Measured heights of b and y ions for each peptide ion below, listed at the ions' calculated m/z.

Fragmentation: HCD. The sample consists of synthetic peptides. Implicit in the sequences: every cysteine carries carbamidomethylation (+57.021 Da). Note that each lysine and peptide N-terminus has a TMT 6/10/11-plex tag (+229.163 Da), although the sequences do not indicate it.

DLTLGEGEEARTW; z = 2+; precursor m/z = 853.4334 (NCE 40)
- 205.097 / 13% <y1>
- 306.145 / 16% <y2>
- 345.197 / 100% <b1>
- 458.281 / 33% <b2>
- 462.246 / 5% <y3>
- 533.283 / 31% <y4>
- 559.329 / 44% <b3>
- 662.326 / 15% <y5>
- 672.413 / 20% <b4>
- 700.865 / 8% <b11(2+)>
- 729.434 / 16% <b5>
- 751.388 / 3% <b12(2+)>
- 791.368 / 2% <y6>
- 848.390 / 21% <y7>
- 858.477 / 15% <b6>
- 915.498 / 12% <b7>
- 977.432 / 2% <y8>
- 1034.454 / 14% <y9>
- 1044.541 / 12% <b8>
- 1147.538 / 7% <y10>
- 1173.584 / 8% <b9>
- 1244.621 / 2% <b10>
- 1248.585 / 7% <y11>
- 1361.670 / 14% <y12>

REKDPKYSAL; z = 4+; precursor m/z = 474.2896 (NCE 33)
- 132.102 / 1% <y1>
- 329.871 / 100% <b4(3+)>
- 494.303 / 4% <b4(2+)>
- 564.673 / 1% <b8(3+)>
- 588.352 / 2% <b9(3+)>
- 907.545 / 21% <y6>

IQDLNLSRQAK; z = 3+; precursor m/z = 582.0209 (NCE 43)
- 343.254 / 38% <b1>
- 366.240 / 3% <y4(2+)>
- 376.276 / 40% <y1>
- 409.756 / 4% <y5(2+)>
- 447.313 / 38% <y2>
- 466.298 / 5% <y6(2+)>
- 471.313 / 22% <b2>
- 523.319 / 2% <y7(2+)>
- 575.371 / 29% <y3>
- 579.861 / 54% <y8(2+)>
- 585.346 / 14% <b8(2+)>
- 586.340 / 100% <b3>
- 637.375 / 4% <y9(2+)>
- 649.375 / 2% <b9(2+)>
- 684.893 / 3% <b10(2+)>
- 699.424 / 24% <b4>
- 701.404 / 15% <y10(2+)>
- 813.467 / 35% <b5>
- 818.505 / 2% <y5>
- 926.551 / 5% <b6>
- 931.589 / 1% <y6>
- 1013.583 / 4% <b7>
- 1045.632 / 3% <y7>
- 1273.743 / 2% <y9>
- 1401.801 / 1% <y10>

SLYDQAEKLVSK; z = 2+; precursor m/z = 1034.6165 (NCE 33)
- 317.202 / 21% <b1>
- 376.276 / 54% <y1>
- 430.286 / 23% <b2>
- 463.308 / 56% <y2>
- 562.376 / 24% <y3>
- 593.350 / 20% <b3>
- 675.460 / 29% <y4>
- 680.932 / 97% <y8(2+)>
- 697.390 / 25% <b8(2+)>
- 708.377 / 100% <b4>
- 738.445 / 14% <y9(2+)>
- 753.932 / 32% <b9(2+)>
- 803.466 / 33% <b10(2+)>
- 819.977 / 15% <y10(2+)>
- 836.435 / 12% <b5>
- 846.982 / 18% <b11(2+)>
- 876.519 / 24% <y11(2+)>
- 907.472 / 19% <b6>
- 1032.718 / 29% <y5>
- 1036.515 / 22% <b7>
- 1232.798 / 13% <y7>
- 1360.856 / 36% <y8>
- 1393.773 / 15% <b8>
- 1475.883 / 12% <y9>
- 1506.857 / 13% <b9>
- 1605.925 / 20% <b10>

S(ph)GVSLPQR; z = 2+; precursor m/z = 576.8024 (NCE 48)
- 175.119 / 100% <y1>
- 303.178 / 5% <y2>
- 397.169 / 8% <b1>
- 400.230 / 45% <y3>
- 454.190 / 2% <b2>
- 513.314 / 10% <y4>
- 553.258 / 7% <b3>
- 600.346 / 13% <y5>
- 640.290 / 2% <b4>
- 699.415 / 3% <y6>
- 756.436 / 8% <y7>

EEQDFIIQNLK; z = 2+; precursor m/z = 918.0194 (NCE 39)
- 359.213 / 52% <b1>
- 376.276 / 87% <y1>
- 488.255 / 40% <b2>
- 489.360 / 32% <y2>
- 603.403 / 35% <y3>
- 616.314 / 18% <b3>
- 731.341 / 100% <b4>
- 731.461 / 30% <y4>
- 844.545 / 29% <y5>
- 878.409 / 65% <b5>
- 957.629 / 10% <y6>
- 991.493 / 52% <b6>
- 1104.578 / 21% <b7>
- 1219.725 / 5% <y8>
- 1232.636 / 12% <b8>
- 1346.679 / 8% <b9>
- 1459.763 / 3% <b10>
- 1476.826 / 2% <y10>

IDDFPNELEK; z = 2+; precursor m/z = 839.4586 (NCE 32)
- 343.254 / 16% <b1>
- 376.276 / 29% <y1>
- 458.281 / 29% <b2>
- 479.774 / 1% <y6(2+)>
- 505.318 / 14% <y2>
- 573.308 / 100% <b3>
- 618.402 / 14% <y3>
- 720.377 / 29% <b4>
- 747.445 / 5% <y4>
- 817.429 / 3% <b5>
- 861.488 / 5% <y5>
- 931.472 / 4% <b6>
- 958.541 / 41% <y6>
- 1060.515 / 11% <b7>
- 1105.609 / 44% <y7>
- 1173.599 / 6% <b8>
- 1220.636 / 13% <y8>
- 1302.641 / 9% <b9>
- 1335.663 / 13% <y9>

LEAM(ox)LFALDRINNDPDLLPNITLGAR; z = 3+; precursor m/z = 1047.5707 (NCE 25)
- 175.119 / 2% <y1>
- 343.254 / 4% <b1>
- 472.297 / 4% <b2>
- 543.334 / 1% <b3>
- 703.389 / 1% <b10(2+)>
- 803.453 / 2% <b5>
- 816.953 / 1% <b12(2+)>
- 841.489 / 6% <y8>
- 873.974 / 1% <b13(2+)>
- 931.488 / 100% <b14(2+)>
- 946.521 / 14% <y17(2+)>
- 954.573 / 2% <y9>
- 1021.559 / 1% <b7>
- 1037.527 / 21% <b16(2+)>
- 1067.657 / 15% <y10>
- 1094.069 / 1% <b17(2+)>
- 1096.095 / 1% <y20(2+)>
- 1150.612 / 6% <b18(2+)>
- 1169.629 / 1% <y21(2+)>
- 1249.670 / 6% <b9>
- 1279.737 / 51% <y12>
- 1335.208 / 2% <y24(2+)>
- 1399.729 / 2% <y25(2+)>

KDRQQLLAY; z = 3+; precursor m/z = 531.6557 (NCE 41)
- 182.081 / 65% <y1>
- 253.118 / 13% <y2>
- 294.218 / 2% <b1(2+)>
- 351.731 / 22% <b2(2+)>
- 429.782 / 22% <b3(2+)>
- 493.811 / 36% <b4(2+)>
- 557.840 / 100% <b5(2+)>
- 587.428 / 2% <b1>
- 614.382 / 56% <b6(2+)>
- 670.924 / 21% <b7(2+)>
- 702.455 / 11% <b2>
- 706.443 / 3% <b8(2+)>
- 858.556 / 2% <b3>
- 891.505 / 4% <y7>
- 1006.532 / 1% <y8>
- 1114.673 / 3% <b5>
- 1227.757 / 3% <b6>